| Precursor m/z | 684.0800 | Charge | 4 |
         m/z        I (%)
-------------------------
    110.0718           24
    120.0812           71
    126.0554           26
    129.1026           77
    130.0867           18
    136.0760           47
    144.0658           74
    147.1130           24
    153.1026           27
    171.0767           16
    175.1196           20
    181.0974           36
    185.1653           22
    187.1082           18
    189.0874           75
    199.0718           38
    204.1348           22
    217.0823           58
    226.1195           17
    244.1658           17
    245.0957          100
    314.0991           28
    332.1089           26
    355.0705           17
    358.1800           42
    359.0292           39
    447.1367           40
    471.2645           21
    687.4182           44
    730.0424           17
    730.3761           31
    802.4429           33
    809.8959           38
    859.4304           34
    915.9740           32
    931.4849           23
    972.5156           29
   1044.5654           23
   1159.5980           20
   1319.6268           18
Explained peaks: internal PM(ox) = 245.0957, y1-18 = 129.1026, a2 = 189.0874, b2 = 217.0823, y6 = 687.4182, internal PM(ox)I = 358.1800, b4 = 447.1367, b2-18 = 199.0718, y14^2 = 809.8959, y15^2 = 859.4304, y7 = 802.4429, y16^2 = 915.9740, y19^3 13C = 730.3761, y17^2 = 972.5156, b3-18 = 314.0991, b3 = 332.1089, y1 = 147.1130, y9 = 1044.5654, y8 = 931.4849, y2 = 204.1348, internal PM(ox)IL = 471.2645, y10 = 1159.5980, y11 = 1319.6268, y2-17 = 187.1082, y1-17 = 130.0867, y19^3 = 730.0424
Ranking:
  DTDDVPM(ox)ILVGNKC(cam)DLEDERVVGK (99%)
PTMs: oxidation on M7 and carbamidomethylation on C14; Formula: C113H189N31O43S2; Monoisotopic mass: 2732.2997 Da; Precursor error: -3.2 ppm

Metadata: Organism(s): Homo sapiens. Sample conditions: material: primary fibroblasts; treatment: interleukin 1-beta; extract: cytoplasmic fraction; method: Q Exactive, data-dependent, label-free. enzyme=trypsin. MS2 fragmentation method: HCD.